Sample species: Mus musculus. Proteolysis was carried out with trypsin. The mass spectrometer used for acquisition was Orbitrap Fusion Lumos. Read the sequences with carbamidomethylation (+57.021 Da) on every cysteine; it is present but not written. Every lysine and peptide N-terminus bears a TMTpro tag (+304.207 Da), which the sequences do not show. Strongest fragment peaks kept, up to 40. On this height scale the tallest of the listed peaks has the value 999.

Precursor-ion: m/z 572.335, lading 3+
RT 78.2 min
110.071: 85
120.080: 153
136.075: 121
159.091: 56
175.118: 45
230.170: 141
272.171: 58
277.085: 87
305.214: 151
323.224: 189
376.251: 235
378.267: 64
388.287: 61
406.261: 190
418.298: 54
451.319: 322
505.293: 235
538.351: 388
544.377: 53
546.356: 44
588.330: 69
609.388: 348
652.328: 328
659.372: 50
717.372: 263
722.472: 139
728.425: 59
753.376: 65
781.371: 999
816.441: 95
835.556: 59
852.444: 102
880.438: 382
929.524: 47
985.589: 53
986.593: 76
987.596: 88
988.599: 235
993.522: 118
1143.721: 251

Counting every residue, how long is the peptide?
10 residues long.

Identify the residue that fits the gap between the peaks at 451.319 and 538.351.
That is a gap of 87.032, so it matches serine (S) (residue mass 87.032).

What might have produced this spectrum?
AEM(ox)EVLLASK (confidence 0.99)

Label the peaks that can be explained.
b(4)	781.371
y(2)	538.351
b(5)	880.438
y(3)	609.388
b(3)	652.328
y(1)	451.319
b(4)-CH4SO	717.372
b(1)	376.251
b(2)	505.293
whole tag	305.214
y(4)	722.472
b(6)	993.522
a(5)	852.444
b(5)-CH4SO	816.441
internal EM(ox)	277.085
b(3)-CH4SO	588.330
a(4)	753.376
y(5)	835.556
b(6)-CH4SO	929.524

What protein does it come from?
Plectin (Plec, Q9QXS1), residues 1907 to 1916.

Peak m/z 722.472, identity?
The peak at m/z 722.472 is assigned to y(4), which represents the last 4 residues (LASK), charge 1+.

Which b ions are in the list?
b1, b2, b3, b4, b5 and b6.